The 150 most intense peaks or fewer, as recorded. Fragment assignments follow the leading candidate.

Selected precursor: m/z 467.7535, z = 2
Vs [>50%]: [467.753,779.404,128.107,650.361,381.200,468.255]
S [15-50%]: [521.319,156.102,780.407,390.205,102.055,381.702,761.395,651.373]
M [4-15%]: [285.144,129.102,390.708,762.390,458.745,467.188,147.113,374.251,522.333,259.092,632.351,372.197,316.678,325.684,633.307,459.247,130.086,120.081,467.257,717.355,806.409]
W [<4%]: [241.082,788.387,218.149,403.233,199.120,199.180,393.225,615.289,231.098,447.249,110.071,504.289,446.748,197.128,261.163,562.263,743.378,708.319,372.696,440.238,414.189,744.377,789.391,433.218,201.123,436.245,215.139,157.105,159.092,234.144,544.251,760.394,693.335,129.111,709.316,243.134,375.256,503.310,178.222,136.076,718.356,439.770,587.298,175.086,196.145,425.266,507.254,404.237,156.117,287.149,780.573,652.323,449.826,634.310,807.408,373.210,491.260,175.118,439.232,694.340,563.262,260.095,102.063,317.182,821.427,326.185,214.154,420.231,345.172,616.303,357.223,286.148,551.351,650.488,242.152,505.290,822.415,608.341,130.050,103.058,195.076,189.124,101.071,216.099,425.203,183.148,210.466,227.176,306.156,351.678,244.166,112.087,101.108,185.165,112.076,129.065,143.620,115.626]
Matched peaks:
y1 147.113
y2 218.149
y3 374.251
y4 521.319
y4^2 261.163
y5 650.361
y5^2 325.684
y6 779.404
y6^2 390.205
b1 156.102
b2 285.144
b3 414.189
b5 717.355
b6 788.387
y1-H2O 129.102
y1-NH3 130.086
y2-NH3 201.123
y3-NH3 357.223
y4-H2O 503.310
y4-NH3 504.289
y5-H2O 632.351
y5-H2O^2 316.678
y6-H2O 761.395
y6-H2O^2 381.200
a1 128.107
a6 760.394
precursor-H2O^2 458.745
precursor^2 467.753
EE-CO internal 231.098
EE-H2O internal 241.082
EE internal 259.092
EFR internal 433.218
EEFR internal 562.263
K immonium 101.108
E immonium 102.055
R-NH3 immonium 112.087
F immonium 120.081
E immonium isotope 103.058
a1 isotope 129.111
b1 isotope 157.105
EE internal isotope 260.095
b2 isotope 286.148
y5-H2O^2 isotope 317.182
y5^2 isotope 326.185
y3 isotope 375.256
y6-H2O^2 isotope 381.702
y6^2 isotope 390.708
precursor-H2O^2 isotope 459.247
precursor^2 isotope 468.255
y4-NH3 isotope 505.290
EEFR internal isotope 563.262
b5 isotope 718.356
y6 isotope 780.407
b6 isotope 789.391
Candidate peptides:
- [Acetyl]-LEEFRAK 45%
- [Acetyl]-IEEFRAK 45%

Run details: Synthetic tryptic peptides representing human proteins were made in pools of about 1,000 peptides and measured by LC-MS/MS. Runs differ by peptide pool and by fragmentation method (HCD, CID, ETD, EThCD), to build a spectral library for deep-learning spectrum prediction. Conditions of this sample: run type: standard; material: synthetic tryptic peptide pool. Measured on Orbitrap Fusion ETD (HCD). Material: synthetic peptides.